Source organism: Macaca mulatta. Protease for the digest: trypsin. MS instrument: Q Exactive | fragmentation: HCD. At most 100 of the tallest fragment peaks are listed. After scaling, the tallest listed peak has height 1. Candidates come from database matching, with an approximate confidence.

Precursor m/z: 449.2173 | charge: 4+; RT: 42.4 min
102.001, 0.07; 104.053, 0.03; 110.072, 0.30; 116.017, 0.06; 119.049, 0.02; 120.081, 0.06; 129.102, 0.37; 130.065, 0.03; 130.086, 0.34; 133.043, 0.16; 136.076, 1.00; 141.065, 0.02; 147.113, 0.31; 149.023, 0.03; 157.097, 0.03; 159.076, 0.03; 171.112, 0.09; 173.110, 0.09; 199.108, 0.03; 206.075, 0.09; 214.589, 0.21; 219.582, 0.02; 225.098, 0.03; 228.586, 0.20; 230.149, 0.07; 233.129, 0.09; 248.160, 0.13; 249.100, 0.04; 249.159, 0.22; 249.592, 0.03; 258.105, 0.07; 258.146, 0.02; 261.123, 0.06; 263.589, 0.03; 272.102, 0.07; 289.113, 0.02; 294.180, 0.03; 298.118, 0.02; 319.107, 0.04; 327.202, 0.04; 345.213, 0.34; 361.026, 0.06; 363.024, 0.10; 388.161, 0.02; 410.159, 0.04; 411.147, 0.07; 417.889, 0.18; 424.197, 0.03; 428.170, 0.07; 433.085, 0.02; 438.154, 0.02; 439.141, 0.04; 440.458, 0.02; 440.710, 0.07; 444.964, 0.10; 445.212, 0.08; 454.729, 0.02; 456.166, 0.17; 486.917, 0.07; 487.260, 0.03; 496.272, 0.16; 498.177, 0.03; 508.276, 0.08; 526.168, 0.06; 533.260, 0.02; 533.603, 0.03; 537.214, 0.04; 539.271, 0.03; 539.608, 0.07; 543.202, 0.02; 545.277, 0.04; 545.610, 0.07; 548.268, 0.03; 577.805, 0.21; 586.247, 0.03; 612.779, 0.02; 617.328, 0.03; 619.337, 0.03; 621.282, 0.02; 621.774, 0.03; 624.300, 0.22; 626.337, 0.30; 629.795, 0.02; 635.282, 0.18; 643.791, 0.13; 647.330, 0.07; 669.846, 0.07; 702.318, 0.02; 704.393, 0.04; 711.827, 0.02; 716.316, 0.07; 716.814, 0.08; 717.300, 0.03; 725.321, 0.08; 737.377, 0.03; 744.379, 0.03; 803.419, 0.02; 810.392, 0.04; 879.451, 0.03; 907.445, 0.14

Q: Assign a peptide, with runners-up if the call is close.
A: C(cam)GTHSPYMRPVYPTK
Estimated confidence: high

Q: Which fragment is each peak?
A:
147.113  y1+
248.160  y2+
345.213  y3+
173.110  y3++
508.276  y4+
704.393  y6+
496.272  y8++
577.805  y9++
417.889  y10+++
669.846  y11++
545.277  y14+++
319.107  b3+
456.166  b4+
228.586  b4++
543.202  b5+
272.102  b5++
643.791  b11++
725.321  b12++
129.102  y1-H2O+
130.086  y1-NH3+
230.149  y2-H2O+
327.202  y3-H2O+
617.328  y10-H2O++
438.154  b4-H2O+
219.582  b4-H2O++
537.214  b9-NH3++
635.282  b11-NH3++
716.316  b12-H2O++
716.814  b12-NH3++
133.043  a1+
428.170  a4+
444.964  precursor-NH3++++
141.065  int. GT-H2O
159.076  int. GT
171.112  int. PT-CO
199.108  int. PT
225.098  int. HS
233.129  int. PY-CO
261.123  int. PY
548.268  int. PYMR
104.053  immonium M
110.072  immonium H
136.076  immonium Y
445.212  precursor-NH3++++ isotope
545.610  y14+++ isotope

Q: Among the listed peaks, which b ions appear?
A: b3, b4, b5, b11 and b12.